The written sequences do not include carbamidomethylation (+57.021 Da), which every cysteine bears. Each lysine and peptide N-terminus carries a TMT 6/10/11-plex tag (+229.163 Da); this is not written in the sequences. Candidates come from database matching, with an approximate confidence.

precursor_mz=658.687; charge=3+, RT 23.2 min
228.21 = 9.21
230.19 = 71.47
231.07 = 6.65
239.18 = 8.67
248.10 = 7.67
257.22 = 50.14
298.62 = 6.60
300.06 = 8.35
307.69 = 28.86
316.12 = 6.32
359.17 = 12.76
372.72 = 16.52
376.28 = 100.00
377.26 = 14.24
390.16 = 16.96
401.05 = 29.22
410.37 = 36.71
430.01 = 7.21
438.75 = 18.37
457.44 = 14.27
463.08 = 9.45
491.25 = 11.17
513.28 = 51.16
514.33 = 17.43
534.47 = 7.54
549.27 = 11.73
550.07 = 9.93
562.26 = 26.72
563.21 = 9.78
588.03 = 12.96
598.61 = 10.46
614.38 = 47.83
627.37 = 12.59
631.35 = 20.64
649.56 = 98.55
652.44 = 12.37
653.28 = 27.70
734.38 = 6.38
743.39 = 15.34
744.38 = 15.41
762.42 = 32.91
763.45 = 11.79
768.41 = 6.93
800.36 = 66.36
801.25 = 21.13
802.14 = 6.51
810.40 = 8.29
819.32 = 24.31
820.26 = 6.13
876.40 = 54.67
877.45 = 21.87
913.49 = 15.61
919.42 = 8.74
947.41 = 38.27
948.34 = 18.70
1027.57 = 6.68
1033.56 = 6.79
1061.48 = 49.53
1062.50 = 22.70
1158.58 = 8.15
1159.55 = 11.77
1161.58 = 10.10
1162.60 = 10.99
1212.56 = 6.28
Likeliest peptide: CTASLGGANLGETHK
Posterior probability: 0.99
PTMs: only the fixed ones
Formula: C77[13C]8H142N22[15N]2O27S
Monoisotopic mass: 1973.0406 Da
Intensity explained: 66%
Protein match: CUB and zona pellucida-like domain-containing protein 1 (Cuzd1, P70412)
Position in protein: 32-46
Observed mass: 1973.039 Da
Explained peaks:
376.28  y1
800.36  y5
876.40  b7
513.28  y2
257.22  y2^2+
1061.48  b9
614.38  y3
947.41  b8
410.37  b6^2+
762.42  b5
307.69  y3^2+
562.26  b3
819.32  b6
1062.50  b9 M+1
877.45  b7 M+1
801.25  y5 M+1
631.35  b4-18
948.34  b8 M+1
438.75  b7^2+
390.16  b1
913.49  y6
744.38  b5-18
743.39  y4
457.44  y6^2+
377.26  y1 M+1
588.03  b10^2+
359.17  y1-17
763.45  b5 M+1
491.25  b2
563.21  b3 M+1
1027.57  y7
734.38  a5
1212.56  y10
820.26  b6 M+1

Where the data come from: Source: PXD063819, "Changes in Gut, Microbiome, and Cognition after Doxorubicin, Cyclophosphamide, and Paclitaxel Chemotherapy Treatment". Sample from Mus musculus. The proteins had been digested by trypsin. Instrument for these spectra: Orbitrap Eclipse. Fragments were measured at unit resolution, so match them within 0.5 m/z.